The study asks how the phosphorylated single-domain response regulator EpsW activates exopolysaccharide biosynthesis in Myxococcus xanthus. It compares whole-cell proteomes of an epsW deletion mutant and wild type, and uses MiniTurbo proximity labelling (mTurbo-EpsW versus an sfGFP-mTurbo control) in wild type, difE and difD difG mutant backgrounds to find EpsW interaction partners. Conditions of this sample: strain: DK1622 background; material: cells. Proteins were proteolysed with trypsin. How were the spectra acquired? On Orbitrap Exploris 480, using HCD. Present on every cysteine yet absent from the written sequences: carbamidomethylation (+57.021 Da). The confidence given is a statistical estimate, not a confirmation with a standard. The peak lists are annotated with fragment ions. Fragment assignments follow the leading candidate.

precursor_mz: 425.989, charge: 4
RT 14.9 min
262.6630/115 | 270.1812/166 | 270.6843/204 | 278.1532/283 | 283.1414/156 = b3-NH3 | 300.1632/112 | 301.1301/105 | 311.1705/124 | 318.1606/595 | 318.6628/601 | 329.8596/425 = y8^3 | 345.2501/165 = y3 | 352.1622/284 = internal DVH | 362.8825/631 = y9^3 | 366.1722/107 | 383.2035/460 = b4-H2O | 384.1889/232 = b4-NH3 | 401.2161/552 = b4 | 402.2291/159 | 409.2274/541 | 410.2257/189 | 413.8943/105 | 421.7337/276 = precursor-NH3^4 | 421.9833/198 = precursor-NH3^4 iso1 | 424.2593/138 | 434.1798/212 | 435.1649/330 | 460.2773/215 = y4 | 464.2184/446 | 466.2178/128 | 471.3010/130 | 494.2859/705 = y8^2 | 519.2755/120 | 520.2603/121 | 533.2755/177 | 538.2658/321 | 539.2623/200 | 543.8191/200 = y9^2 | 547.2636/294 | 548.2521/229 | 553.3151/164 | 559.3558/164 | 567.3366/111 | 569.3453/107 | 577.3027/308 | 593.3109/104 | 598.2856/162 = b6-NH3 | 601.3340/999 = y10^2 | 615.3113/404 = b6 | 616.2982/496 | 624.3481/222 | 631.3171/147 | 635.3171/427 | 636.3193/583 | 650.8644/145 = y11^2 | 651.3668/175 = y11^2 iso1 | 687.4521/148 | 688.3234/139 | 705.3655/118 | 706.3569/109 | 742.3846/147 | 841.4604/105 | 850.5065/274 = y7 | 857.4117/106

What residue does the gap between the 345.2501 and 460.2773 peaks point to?
The gap amounts to 115.0272; the matching residue is aspartate (D) at residue mass 115.0269.

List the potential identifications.
KGNTVDVHYKVDVVK
Conf.: 0.99
Close rivals: none

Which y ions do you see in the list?
y3, y4, y7, y8, y9, y10 and y11.

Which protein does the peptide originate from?
Cyclase/dehydrase (MXAN_4454, Q1D3Z8), residues 43 to 57.

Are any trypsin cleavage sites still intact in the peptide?
The sequence shows 2: after K1 and K10.